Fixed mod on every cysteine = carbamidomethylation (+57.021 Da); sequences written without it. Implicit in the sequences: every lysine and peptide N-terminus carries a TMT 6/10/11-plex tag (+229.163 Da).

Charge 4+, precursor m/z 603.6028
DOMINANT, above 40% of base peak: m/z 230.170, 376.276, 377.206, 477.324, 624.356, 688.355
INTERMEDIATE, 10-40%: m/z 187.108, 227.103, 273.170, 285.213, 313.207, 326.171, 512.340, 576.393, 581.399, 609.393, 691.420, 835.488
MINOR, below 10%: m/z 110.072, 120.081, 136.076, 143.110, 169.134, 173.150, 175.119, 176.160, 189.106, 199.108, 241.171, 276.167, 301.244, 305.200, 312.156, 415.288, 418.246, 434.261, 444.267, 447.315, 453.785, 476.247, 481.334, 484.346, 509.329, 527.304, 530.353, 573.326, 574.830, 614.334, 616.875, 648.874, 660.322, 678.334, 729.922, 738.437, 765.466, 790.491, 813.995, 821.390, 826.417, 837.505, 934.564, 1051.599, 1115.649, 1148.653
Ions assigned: {"y1": 376.276, "y2": 477.324, "y3": 576.393, "y4": 691.420, "y5": 790.491, "y8": 1115.649, "y10²⁺": 765.466, "y11²⁺": 813.995, "b1": 377.206, "b3": 573.326, "b4": 688.355, "b8²⁺": 648.874, "b3-CH4SO": 509.329, "b4-CH4SO": 624.356, "int. PVD": 312.156, "int. PEV": 326.171, "int. PGK": 512.340, "int. PPGK": 609.393, "int. PGKPE": 738.437, "int. PPGKPE": 835.488, "int. PGKPEV": 837.505, "tag ion": 230.170}
Sequences that fit: {"M(ox)PVDPPGKPEVVDVTK": "99%"}
Modified residues: oxidation on M1 | Molecular formula: C100[13C]12H186N21[15N]3O31S | Theoretical neutral mass: 2410.3750 Da | Error: +2.9 ppm | Bond coverage: 11 of 15 | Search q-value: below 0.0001 | Source protein: Titin (Ttn, A2ASS6) | Protein's organism: Mus musculus | Precursor neutral mass: 2410.382 Da | Residues whose order the peaks leave open: P2-V3, G7-K8, P9-V11

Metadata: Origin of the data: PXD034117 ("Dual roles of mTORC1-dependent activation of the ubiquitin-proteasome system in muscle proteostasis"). Species: Mus musculus. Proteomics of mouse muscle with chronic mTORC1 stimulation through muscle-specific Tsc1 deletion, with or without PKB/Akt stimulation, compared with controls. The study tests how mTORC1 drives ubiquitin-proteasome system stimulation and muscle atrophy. For digestion, trypsin was used. MS/MS acquired on Q Exactive HF.